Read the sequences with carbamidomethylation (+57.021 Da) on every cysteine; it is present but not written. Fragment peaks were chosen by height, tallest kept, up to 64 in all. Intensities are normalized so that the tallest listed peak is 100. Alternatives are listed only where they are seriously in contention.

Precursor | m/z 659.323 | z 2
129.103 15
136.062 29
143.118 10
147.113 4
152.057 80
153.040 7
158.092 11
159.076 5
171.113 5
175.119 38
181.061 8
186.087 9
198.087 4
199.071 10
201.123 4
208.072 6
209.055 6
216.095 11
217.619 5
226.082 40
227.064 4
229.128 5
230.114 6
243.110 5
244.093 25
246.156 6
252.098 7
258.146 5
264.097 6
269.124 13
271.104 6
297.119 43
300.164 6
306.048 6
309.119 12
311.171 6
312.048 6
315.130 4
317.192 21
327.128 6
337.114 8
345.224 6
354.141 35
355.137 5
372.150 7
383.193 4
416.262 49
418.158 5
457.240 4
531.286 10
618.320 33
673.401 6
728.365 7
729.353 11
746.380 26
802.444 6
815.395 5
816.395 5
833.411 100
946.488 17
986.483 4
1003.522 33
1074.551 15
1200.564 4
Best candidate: ENAGLSQSDVAAR
Est. probability: 99%
PTMs: none
Monoisotopic mass: 1316.6321 Da
Bonds covered: 11 of 12
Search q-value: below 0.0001
Protein match: Plasmid-related membrane protein (PMI2454, B4EWS1)
Location: 19-31
Species: Proteus mirabilis
Measured neutral mass: 1316.631 Da
Order not shown by the fragments: E1-N2
Fragment matches:
129.103 15 none
136.062 29 none
143.118 10 internal GL-28
147.113 4 none
152.057 80 none
153.040 7 none
158.092 11 y1-17
159.076 5 none
171.113 5 internal GL
175.119 38 y1
181.061 8 none
186.087 9 internal NA
198.087 4 none
199.071 10 none
201.123 4 internal LS
208.072 6 none
209.055 6 none
216.095 11 a2
217.619 5 none
226.082 40 b2-18
227.064 4 b2-17
229.128 5 y2-17
230.114 6 none
243.110 5 internal NAG
244.093 25 b2
246.156 6 y2
252.098 7 none
258.146 5 internal GLS
264.097 6 none
269.124 13 none
271.104 6 none
297.119 43 b3-18
300.164 6 y3-17
306.048 6 none
309.119 12 none
311.171 6 none
312.048 6 none
315.130 4 b3
317.192 21 y3
327.128 6 none
337.114 8 none
345.224 6 none
354.141 35 b4-18
355.137 5 none
372.150 7 b4
383.193 4 none
416.262 49 y4
418.158 5 internal SQSD
457.240 4 none
531.286 10 y5
618.320 33 y6
673.401 6 none
728.365 7 y7-18
729.353 11 y7-17
746.380 26 y7
802.444 6 none
815.395 5 y8-18
816.395 5 y8-18 iso1
833.411 100 y8
946.488 17 y9
986.483 4 y10-17
1003.522 33 y10
1074.551 15 y11
1200.564 4 none

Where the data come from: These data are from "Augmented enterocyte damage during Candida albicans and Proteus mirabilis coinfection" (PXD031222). The study's record names Candida albicans and Proteus mirabilis HI4320. Recorded for this sample: strain: HI4320; medium: KBM cell culture medium; treatment: none (unconditioned medium); time: 5 h. Digested with trypsin. MS/MS acquired on Q Exactive HF.